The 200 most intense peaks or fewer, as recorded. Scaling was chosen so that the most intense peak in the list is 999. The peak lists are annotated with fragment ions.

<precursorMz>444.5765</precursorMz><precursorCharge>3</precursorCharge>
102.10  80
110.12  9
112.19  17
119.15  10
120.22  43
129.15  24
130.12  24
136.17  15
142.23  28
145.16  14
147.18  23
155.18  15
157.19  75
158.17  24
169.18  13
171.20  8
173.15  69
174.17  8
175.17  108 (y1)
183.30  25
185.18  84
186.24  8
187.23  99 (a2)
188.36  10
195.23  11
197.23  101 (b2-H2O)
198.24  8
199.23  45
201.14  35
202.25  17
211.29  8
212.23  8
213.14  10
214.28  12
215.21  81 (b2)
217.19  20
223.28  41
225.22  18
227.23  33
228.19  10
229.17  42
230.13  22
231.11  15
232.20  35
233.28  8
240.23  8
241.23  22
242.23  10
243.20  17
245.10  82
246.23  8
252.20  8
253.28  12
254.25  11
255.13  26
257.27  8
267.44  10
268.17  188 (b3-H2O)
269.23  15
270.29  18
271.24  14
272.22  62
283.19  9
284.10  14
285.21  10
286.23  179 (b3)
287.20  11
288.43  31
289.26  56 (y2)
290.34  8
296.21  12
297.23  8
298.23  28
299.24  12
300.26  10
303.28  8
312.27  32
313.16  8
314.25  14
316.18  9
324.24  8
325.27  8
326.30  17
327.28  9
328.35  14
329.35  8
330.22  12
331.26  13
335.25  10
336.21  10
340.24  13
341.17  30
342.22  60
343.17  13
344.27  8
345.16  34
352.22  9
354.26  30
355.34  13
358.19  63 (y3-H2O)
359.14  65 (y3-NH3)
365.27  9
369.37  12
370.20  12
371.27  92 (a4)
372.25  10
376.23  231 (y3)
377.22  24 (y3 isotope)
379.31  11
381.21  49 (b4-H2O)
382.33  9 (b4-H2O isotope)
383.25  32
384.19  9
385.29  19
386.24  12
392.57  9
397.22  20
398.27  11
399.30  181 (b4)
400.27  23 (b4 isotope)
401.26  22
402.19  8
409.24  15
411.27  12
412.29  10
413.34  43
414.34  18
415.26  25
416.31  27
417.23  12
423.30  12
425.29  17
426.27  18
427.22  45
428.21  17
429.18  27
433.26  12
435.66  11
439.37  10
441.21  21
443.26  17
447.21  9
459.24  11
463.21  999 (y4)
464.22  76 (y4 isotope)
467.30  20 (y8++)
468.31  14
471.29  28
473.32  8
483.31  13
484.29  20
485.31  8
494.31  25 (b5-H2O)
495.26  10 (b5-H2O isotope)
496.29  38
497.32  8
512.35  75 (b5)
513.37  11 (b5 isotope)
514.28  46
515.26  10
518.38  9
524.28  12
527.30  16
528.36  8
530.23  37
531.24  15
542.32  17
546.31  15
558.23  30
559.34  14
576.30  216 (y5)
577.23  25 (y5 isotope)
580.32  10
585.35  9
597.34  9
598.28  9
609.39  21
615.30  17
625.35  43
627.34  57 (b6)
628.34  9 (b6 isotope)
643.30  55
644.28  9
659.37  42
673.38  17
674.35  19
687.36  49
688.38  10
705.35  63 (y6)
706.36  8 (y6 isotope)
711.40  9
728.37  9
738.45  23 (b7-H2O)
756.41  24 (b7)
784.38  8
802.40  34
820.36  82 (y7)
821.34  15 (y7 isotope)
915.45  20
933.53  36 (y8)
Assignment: ITALLDELSSNR
P(correct): 0.99
Runners-up: none
Elemental formula: C56H98N16O21 | Theoretical neutral mass: 1330.7092 Da | Precursor mass error: -1.2 ppm | Explained intensity: 51% | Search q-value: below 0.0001 | Precursor neutral mass: 1330.708 Da | Order taken from the database: I1-T2

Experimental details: Sample details: organism: Salmonella enterica serovar Typhimurium; material: cells; medium: M9CA medium with glucose. Peptides were produced with trypsin as the protease. MS instrument: Orbitrap Fusion Lumos. Low-resolution MS/MS; allow 0.5 m/z on fragment masses.